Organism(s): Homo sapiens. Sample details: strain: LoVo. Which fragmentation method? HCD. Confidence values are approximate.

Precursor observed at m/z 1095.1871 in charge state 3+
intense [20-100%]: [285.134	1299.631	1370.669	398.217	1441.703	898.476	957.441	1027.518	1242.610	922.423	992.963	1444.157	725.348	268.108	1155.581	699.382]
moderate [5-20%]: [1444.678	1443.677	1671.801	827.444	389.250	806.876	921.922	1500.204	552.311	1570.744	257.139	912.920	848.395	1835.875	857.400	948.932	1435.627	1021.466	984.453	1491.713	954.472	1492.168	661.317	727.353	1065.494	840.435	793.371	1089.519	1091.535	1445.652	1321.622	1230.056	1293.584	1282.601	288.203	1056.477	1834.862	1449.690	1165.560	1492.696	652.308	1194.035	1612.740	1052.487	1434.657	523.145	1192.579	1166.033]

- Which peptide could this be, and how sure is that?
  1. FHIGSNALNHTEQYTEAAGSQEAQFYTLR: 99%

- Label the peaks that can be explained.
  257.139 a2, 285.134 b2, 288.203 y2, 389.250 y3, 398.217 b3, 552.311 y4, 652.308 b12-18^2, 661.317 b12^2, 699.382 y5, 725.348 b13^2, 727.353 b7, 806.876 b14^2, 827.444 y6, 840.435 b8, 848.395 b15-18^2, 857.400 b15^2, 898.476 y7, 912.920 b16-18^2, 921.922 b16^2, 922.423 b16^2+i, 948.932 b17-17^2, 954.472 b9, 957.441 b17^2, 984.453 b18-17^2, 992.963 b18^2, 1021.466 b19^2, 1027.518 y8, 1056.477 b20-17^2, 1089.519 parent-17^3, 1091.535 b10, 1155.581 y9, 1192.579 b11, 1242.610 y10, 1282.601 y11-17, 1299.631 y11, 1321.622 b12, 1370.669 y12, 1434.657 y26-18^2, 1441.703 y13, 1443.677 y26^2, 1449.690 b13, 1491.713 y27-17^2, 1500.204 y27^2, 1570.744 y14, 1612.740 b14, 1671.801 y15, 1834.862 y16, 1835.875 y16+i